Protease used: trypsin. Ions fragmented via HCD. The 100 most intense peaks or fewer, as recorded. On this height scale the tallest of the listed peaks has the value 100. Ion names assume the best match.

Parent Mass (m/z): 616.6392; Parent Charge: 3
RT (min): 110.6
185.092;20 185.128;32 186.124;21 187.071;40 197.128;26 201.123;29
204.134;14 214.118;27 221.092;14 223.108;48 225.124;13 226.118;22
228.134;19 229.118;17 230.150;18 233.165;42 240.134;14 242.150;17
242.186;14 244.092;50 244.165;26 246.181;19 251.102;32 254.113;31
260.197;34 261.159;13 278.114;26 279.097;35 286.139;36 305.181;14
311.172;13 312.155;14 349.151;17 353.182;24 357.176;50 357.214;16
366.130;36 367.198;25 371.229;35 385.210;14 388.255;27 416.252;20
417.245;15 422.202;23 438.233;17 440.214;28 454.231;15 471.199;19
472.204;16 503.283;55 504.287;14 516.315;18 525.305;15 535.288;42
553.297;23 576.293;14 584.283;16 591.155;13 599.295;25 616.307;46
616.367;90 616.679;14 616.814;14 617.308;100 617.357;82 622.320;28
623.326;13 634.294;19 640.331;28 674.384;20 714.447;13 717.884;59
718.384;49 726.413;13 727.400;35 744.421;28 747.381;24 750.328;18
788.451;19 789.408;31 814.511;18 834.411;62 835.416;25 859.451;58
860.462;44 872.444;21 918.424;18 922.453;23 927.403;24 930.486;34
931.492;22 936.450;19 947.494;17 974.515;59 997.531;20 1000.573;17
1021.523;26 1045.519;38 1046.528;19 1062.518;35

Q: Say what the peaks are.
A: 260.197 = y2 +LK, 388.255 = y3 +Q, 503.283 = y4 +D, 744.421 = y6 +QL, 859.451 = y7 +D, 930.486 = y8 +A, 1045.519 = y9 +D, 353.182 = b4, 440.214 = b5 +S, 553.297 = b6 +I, 640.331 = b7 +S, 918.424 = b9 +YD, 242.186 = y2-H2O, 371.229 = y3-NH3, 726.413 = y6-H2O, 727.400 = y6-NH3, 422.202 = b5-H2O, 535.288 = b6-H2O, 622.320 = b7-H2O, 525.305 = a6, 357.176 = int(DQL), 366.130 = int(SYD), 385.210 = int(PSSI), 472.204 = int(DQLD), 504.287 = y4 isotope, 623.326 = b7-H2O isotope, 931.492 = y8 isotope, 1046.528 = y9 isotope

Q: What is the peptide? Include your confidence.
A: PAPSSISYDADQLDQLK
Conf.: very strong, 99%

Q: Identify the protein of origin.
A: Pentapeptide repeat family protein (CT0918, Q8KDX6), residues 234 to 250.

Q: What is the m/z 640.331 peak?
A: At m/z 640.331: b7, corresponding to the first 7 residues (PAPSSIS), charge 1+.